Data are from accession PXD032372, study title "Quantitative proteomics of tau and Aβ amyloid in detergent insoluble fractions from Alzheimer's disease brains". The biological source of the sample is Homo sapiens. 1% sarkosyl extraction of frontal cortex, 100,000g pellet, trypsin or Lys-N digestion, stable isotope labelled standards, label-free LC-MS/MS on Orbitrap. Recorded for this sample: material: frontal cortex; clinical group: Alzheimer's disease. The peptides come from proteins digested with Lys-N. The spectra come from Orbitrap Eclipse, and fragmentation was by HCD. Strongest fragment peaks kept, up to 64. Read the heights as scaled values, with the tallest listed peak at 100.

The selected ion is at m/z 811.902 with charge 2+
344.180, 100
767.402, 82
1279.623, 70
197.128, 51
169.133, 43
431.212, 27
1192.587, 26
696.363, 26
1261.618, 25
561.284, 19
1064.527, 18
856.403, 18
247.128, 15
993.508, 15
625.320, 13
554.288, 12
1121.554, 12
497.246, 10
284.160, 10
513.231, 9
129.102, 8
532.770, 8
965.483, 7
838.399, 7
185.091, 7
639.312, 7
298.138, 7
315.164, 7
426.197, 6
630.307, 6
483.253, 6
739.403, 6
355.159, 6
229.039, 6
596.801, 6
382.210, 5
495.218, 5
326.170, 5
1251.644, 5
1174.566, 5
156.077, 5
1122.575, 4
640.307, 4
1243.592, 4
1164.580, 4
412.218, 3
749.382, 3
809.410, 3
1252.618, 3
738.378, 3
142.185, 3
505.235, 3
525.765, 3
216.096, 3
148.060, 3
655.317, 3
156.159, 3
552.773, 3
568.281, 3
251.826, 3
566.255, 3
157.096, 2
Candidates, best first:
#1 KGEPAAAAAPEAGASPVE (0.99)
PTMs: none
Formula: C69H111N19O26
Calculated mass: 1621.7948 Da
Intensity explained: 89%
Bonds covered: 14 of 17
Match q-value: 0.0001
From protein: Myristoylated alanine-rich C-kinase substrate (MARCKS, P29966)
Protein's organism: Homo sapiens
Peak assignments:
* 148.060 = y1
* 247.128 = y2
* 344.180 = y3
* 431.212 = y4
* 630.307 = y7
* 856.403 = y9
* 315.164 = b3
* 412.218 = b4
* 483.253 = b5
* 554.288 = b6
* 625.320 = b7
* 696.363 = b8
* 767.402 = b9
* 993.508 = b11
* 497.246 = b11²⁺
* 1064.527 = b12
* 532.770 = b12²⁺
* 1121.554 = b13
* 561.284 = b13²⁺
* 1192.587 = b14
* 596.801 = b14²⁺
* 1279.623 = b15
* 640.307 = b15²⁺
* 738.378 = b17²⁺
* 326.170 = y3-H2O
* 838.399 = y9-H2O
* 298.138 = b3-NH3
* 749.382 = b9-H2O
* 552.773 = b13-NH3²⁺
* 1174.566 = b14-H2O
* 1261.618 = b15-H2O
* 739.403 = a9
* 157.096 = internal SP-CO
* 169.133 = internal PV-CO
* 185.091 = internal SP
* 197.128 = internal PV
* 216.096 = internal GAS
* 284.160 = internal SPV
* 355.159 = internal GEPA
* 426.197 = internal PEAGA
* 513.231 = internal PEAGAS